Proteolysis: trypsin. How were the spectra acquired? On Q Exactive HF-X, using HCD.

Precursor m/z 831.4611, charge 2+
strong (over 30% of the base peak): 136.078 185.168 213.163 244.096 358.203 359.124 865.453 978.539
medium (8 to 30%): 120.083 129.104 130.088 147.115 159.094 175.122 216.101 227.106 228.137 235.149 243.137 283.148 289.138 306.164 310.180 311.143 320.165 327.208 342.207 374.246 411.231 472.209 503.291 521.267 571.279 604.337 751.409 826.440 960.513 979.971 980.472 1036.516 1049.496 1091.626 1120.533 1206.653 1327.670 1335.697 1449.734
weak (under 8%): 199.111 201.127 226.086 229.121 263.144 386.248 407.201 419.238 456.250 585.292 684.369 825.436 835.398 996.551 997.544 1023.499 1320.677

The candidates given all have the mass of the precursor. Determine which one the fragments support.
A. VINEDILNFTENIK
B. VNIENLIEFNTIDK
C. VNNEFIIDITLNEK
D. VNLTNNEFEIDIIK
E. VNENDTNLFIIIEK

The answer is VINEDILNFTENIK, option A. Series b and y, matched ions: 16 for A, 5 for B, 3 for C, 3 for D and 1 for E.

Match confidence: strong
Peak assignments: {"imm. F": 120.08, "y1-H2O+": 129.10, "y1-NH3+": 130.09, "y1+": 147.12, "a2+": 185.17, "internal DI-CO": 201.13, "b2+": 213.16, "internal NE-CO": 216.10, "internal NE-H2O": 226.09, "internal IN": 228.14, "internal DI": 229.12, "internal NE": 244.10, "b3-NH3+": 310.18, "b3+": 327.21, "internal DIL": 342.21, "internal NED": 359.12, "y3+": 374.25, "b4+": 456.25, "internal INED": 472.21, "y4+": 503.29, "b5+": 571.28, "y5+": 604.34, "b6+": 684.37, "y6+": 751.41, "y7+": 865.45, "y8+": 978.54, "y9+": 1091.63, "y10+": 1206.65, "y11+": 1335.70, "y12+": 1449.73}